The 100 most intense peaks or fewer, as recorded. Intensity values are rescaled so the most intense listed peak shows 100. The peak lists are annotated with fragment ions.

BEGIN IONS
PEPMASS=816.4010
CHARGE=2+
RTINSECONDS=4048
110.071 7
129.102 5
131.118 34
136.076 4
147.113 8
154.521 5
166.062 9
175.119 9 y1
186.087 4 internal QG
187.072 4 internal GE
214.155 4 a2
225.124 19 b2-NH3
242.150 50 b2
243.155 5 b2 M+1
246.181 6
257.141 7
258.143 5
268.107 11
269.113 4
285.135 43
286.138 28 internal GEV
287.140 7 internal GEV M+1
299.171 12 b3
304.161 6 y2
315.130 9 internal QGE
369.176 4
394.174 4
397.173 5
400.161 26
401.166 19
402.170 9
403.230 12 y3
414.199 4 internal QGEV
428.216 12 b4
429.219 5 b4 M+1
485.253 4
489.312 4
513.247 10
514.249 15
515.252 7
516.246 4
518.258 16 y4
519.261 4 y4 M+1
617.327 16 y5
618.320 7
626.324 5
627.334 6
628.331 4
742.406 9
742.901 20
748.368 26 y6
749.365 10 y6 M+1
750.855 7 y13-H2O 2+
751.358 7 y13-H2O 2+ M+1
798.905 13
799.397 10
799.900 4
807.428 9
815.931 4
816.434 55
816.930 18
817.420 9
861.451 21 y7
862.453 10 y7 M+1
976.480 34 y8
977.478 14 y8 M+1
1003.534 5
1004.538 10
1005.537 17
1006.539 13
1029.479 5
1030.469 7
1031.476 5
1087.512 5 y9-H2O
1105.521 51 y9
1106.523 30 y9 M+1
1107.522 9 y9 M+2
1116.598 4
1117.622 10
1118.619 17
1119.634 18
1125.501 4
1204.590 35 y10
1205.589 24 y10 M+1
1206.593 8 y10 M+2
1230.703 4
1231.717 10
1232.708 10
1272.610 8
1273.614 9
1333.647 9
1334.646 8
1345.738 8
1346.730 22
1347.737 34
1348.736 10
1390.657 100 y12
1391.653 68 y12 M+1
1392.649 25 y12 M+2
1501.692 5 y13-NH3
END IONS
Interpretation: LQGEVEDLMVDVER (very strong, 99%)
Modifications: none
Molecular formula: C68H114N18O26S
Theoretical neutral mass: 1630.7872 Da
Mass error: +0.1 ppm
Share of listed intensity explained: 51%
Backbone bonds with an ion: 12 of 13
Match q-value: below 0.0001
Source protein: Myosin-3 (Myh3, P13541)
Location: 1422-1435
Taxon: Mus musculus
Precursor neutral mass: 1630.787 Da
Residues the ladder does not order: L1-Q2

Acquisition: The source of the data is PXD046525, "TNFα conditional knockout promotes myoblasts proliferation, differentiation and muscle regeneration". The sample was sourced from Mus musculus. Recorded for this sample: material: primary myoblasts; genotype: floxed control (Tnf flox); time: 2 days differentiation; extract: nuclear protein fraction. Proteins were proteolysed with trypsin. Spectra from Orbitrap Exploris 480, fragmentation method HCD.